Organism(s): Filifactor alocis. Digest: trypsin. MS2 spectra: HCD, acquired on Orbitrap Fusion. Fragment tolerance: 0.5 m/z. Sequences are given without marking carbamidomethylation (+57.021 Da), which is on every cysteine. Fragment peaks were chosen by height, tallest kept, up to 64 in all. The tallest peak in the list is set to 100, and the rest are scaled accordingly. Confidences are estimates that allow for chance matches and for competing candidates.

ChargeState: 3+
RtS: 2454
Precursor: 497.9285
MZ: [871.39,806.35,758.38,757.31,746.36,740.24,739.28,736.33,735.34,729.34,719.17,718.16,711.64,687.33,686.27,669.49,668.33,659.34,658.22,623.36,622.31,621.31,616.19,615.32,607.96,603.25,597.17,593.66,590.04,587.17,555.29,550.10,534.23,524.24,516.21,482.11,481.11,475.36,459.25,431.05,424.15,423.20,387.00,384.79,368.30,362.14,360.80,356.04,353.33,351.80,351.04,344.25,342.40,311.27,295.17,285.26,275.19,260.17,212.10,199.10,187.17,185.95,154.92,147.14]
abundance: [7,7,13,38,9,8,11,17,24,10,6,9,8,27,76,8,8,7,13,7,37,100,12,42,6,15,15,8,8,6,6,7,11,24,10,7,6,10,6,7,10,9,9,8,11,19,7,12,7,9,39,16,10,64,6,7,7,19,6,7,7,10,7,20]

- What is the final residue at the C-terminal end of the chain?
  K, lysine.

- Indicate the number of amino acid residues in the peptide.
  Peptide length = 13 residues.

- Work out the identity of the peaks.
  - y1, 147.14
- y2, 260.17
- y3, 423.20
- y3++, 212.10
- y4, 524.24
- y5, 621.31
- y5++, 311.27
- y6, 735.34
- y6++, 368.30
- y7, 806.35
- b5, 615.32
- b6, 686.27
- b7, 757.31
- b8, 871.39
- y5-H2O, 603.25
- b5-H2O, 597.17
- b7-H2O, 739.28
- b5 M+1, 616.19
- y5 M+1, 622.31
- b6 M+1, 687.33
- b7 M+1, 758.38

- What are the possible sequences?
  1. KIEEDAANPTYLK (0.99)

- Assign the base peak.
  Peak m/z 621.31 -> y5: the last 5 residues (PTYLK), charge 1+.